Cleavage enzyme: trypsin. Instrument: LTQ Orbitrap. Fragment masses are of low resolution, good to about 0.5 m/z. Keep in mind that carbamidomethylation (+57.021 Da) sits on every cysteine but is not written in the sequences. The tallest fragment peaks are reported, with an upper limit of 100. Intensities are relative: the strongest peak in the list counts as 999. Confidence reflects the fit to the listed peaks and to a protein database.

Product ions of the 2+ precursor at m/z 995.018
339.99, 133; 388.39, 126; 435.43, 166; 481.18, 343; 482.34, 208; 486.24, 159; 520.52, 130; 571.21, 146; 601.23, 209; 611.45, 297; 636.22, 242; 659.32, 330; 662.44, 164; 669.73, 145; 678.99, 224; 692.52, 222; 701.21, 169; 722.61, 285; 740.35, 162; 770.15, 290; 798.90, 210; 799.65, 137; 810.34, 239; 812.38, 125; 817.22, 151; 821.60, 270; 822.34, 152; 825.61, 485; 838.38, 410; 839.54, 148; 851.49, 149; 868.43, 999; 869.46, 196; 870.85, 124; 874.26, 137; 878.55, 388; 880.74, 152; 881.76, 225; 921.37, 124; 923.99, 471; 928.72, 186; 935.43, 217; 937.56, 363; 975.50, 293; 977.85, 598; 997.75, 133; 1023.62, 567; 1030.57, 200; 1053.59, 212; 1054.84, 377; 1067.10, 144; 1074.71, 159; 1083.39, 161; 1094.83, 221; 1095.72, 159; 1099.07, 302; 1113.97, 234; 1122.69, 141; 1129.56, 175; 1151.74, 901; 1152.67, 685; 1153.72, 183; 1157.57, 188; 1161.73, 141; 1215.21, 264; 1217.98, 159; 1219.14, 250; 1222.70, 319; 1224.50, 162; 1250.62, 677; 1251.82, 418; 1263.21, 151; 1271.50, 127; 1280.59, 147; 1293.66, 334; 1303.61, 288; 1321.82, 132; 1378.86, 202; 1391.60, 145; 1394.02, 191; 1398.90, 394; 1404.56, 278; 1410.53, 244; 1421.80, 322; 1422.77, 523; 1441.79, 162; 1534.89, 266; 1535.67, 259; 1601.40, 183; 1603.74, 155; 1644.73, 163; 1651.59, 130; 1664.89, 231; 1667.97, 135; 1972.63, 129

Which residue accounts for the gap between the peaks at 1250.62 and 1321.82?
The gap is 71.20, which matches alanine (A), residue mass 71.04.

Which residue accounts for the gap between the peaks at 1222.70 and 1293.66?
The separation is 70.96, consistent with alanine (A) at residue mass 71.04.

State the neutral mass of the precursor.
Multiplying (m/z − 1.00728) by 2 gives a neutral mass of 1988.021 Da.

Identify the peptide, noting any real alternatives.
#1 LQQQLGAVGQAQAQILS[Phospho]R (99%)

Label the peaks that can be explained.
| m/z | ion |
|---|---|
| 611.45 | b5 |
| 825.61 | y16-H3PO4^2 |
| 838.38 | b8 |
| 839.54 | b8+i |
| 868.43 | y8-H3PO4 |
| 869.46 | y8-H3PO4+i |
| 878.55 | b9-NH3 or y7-NH3 |
| 1023.62 | b10 |
| 1053.59 | y10-H3PO4 |
| 1151.74 | y10 |
| 1222.70 | b12 |
| 1250.62 | y11 |
| 1251.82 | y11+i |
| 1293.66 | b13 |
| 1321.82 | y12 |
| 1378.86 | y13 |
| 1421.80 | b14 |
| 1534.89 | b15 |

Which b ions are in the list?
b5, b8, b10, b12, b13, b14 and b15.